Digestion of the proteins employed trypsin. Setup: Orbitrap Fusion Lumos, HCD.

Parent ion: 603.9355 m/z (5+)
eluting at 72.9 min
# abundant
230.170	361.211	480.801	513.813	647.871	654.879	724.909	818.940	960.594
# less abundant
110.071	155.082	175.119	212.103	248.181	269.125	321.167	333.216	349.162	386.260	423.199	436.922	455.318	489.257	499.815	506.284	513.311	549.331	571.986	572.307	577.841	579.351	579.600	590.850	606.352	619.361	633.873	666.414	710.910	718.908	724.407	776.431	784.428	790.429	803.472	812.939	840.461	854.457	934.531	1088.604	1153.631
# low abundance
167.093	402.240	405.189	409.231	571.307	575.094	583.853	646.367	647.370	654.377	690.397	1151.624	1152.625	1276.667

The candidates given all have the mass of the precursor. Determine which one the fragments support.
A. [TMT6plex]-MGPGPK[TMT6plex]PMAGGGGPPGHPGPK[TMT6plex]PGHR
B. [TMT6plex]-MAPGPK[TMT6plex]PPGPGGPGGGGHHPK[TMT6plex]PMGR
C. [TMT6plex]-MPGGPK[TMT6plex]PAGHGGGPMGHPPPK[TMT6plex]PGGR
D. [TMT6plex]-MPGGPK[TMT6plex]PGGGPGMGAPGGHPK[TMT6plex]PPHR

D fits best.

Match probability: 0.99
Assigned peaks: 110.07 imm H, 155.08 internal-PG, 175.12 y1, 212.10 internal-PGG, 230.17 cleaved tag, 269.13 internal-PGGG, 333.22 a1, 349.16 internal-PGGH, 361.21 b1, 409.23 y3, 423.20 internal-PGGGPG, 436.92 y10+++, 455.32 internal-PK[TMT6plex], 480.80 y6++, 489.26 y4-NH3, 506.28 y4, 513.81 b6++, 549.33 y7++, 572.31 b4, 577.84 y8++, 590.85 b8++, 606.35 y9++, 619.36 b9++, 646.37 y10-NH3++, 647.87 b10++, 654.88 y10++, 666.41 internal-PGGPK[TMT6plex], 690.40 y11++, 718.91 y12++, 724.91 b12++, 784.43 y13++, 790.43 b13++, 803.47 internal-PGGHPK[TMT6plex], 812.94 y14++, 818.94 b14++, 854.46 b15++, 960.59 y6